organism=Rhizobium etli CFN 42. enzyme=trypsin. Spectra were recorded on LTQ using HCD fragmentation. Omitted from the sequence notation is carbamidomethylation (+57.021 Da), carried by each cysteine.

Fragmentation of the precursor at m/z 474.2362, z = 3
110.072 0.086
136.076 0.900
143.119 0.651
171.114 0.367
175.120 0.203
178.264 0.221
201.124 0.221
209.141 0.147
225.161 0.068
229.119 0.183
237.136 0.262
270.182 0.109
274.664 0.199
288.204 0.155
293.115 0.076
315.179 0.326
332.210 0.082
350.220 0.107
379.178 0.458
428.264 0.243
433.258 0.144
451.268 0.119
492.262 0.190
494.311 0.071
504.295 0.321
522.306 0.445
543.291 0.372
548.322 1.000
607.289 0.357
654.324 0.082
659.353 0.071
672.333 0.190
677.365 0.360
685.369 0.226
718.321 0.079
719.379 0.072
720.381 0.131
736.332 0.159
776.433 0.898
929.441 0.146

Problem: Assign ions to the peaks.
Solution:
136.08: immonium Y
379.18: y3
522.31: b5
543.29: y5-CH4SO
607.29: y5
315.18: y3-CH4SO
504.30: b5-H2O
237.14: b2
428.26: y4-CH4SO
685.37: b6
201.12: DL-CO internal
175.12: y1
672.33: y6-CH4SO
492.26: y4
229.12: DL internal
736.33: y6
209.14: a2
929.44: b8
433.26: b4-H2O
451.27: b4
350.22: b3
110.07: immonium H
332.21: b3-H2O
718.32: y6-H2O
293.12: YE internal
494.31: a5

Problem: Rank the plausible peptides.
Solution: HVITAYEDLGM[Oxidation]R
ID confidence: 99%
Lower-ranked matches: none close
Likely also present: AVVEPYIR (2+), giving b2 171.11, b3 270.18, y2 288.20, y4 548.32, y5 677.37, y6 776.43